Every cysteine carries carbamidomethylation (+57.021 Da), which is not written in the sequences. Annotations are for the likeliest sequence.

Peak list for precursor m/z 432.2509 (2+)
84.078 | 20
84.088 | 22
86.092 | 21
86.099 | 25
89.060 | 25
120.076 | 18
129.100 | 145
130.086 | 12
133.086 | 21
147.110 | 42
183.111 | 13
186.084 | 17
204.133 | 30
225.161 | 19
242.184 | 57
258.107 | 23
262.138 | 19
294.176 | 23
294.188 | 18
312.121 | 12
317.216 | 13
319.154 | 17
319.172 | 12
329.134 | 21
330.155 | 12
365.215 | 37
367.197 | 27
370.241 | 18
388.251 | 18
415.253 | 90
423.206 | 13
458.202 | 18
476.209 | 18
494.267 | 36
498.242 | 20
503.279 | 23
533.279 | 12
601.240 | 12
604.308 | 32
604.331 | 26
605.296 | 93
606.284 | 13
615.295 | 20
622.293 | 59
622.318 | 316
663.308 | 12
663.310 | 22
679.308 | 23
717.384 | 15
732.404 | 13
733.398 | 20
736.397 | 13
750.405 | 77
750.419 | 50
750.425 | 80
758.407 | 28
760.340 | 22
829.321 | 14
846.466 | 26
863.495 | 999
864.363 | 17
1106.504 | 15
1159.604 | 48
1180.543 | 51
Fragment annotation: y1 +K (147.110); y2 +F (294.176); y3 +A (365.215); y4 +E (494.267); y5 +Q (622.318); y6 +K (750.419); b2 +LK (242.184); b3 +Q (370.241); b6 +EAF (717.384); y1-H2O (129.100); y1-NH3 (130.086); y5-H2O (604.308); y5-NH3 (605.296); y6-H2O (732.404); y6-NH3 (733.398); y6-NH3^2 (367.197); b2-NH3 (225.161); p (863.495); internal-QEAF (476.209); Imm-L/I (86.099)
Top hit: LKQEAFK (99%)
Share of listed intensity explained: 64%; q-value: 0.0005; Residues the ladder does not order: none

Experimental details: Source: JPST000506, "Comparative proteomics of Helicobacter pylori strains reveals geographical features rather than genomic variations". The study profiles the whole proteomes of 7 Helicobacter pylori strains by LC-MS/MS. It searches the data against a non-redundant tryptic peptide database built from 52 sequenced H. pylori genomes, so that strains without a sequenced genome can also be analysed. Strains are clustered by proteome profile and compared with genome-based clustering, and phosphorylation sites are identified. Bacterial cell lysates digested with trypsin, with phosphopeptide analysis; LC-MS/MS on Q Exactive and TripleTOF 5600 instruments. Enzyme: trypsin.